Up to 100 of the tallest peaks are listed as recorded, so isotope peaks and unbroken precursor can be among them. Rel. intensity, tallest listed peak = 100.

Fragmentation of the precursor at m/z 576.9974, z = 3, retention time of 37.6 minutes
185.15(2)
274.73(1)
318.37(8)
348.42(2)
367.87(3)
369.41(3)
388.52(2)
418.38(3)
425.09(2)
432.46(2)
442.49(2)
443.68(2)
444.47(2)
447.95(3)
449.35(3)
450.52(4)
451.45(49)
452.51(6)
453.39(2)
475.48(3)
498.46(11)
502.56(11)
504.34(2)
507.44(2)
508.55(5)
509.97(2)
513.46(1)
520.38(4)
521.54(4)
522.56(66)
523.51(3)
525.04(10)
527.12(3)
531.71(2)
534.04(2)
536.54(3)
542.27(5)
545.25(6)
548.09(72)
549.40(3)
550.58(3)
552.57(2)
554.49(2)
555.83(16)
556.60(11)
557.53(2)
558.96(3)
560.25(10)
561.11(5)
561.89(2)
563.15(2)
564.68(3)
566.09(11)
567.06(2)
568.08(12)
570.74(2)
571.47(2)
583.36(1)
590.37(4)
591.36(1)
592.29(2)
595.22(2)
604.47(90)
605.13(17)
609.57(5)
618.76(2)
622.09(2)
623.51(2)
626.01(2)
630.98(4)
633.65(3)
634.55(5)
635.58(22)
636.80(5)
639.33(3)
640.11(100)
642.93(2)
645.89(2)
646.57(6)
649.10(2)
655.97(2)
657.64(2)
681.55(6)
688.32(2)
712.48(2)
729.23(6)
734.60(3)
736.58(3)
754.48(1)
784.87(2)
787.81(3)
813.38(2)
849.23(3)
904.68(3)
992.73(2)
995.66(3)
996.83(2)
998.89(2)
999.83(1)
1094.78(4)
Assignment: RPGAALDPGC[Carbamidomethyl]VLAK[TMTpro]
Certainty: 0.99
Elemental formula: C69[13C]7H130N20[15N]2O21S | Monoisotopic mass: 1727.9677 Da | Error: +1.5 ppm | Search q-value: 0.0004 | Species: Homo sapiens | Neutral mass: 1727.970 Da
Labelled peaks: b9²⁺ = 418.38 | y1 = 451.45 | y1 iso1 = 452.51 | b10²⁺ = 498.46 | y2 = 522.56 | y2 iso1 = 523.51 | y7²⁺ = 525.04 | b11²⁺ = 548.09 | b6-NH3 = 549.40 | b12²⁺ = 604.47 | y3 = 635.58 | b13²⁺ = 640.11 | b7 = 681.55 | y4 = 734.60 | b10 = 995.66 | b10 iso1 = 996.83 | b11 = 1094.78

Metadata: Taxonomy: Homo sapiens. The sample: strain: Ramos; material: cells. Enzyme: trypsin. How were the ions fragmented? By CID. The fragment scans are low resolution (about ±0.5 m/z).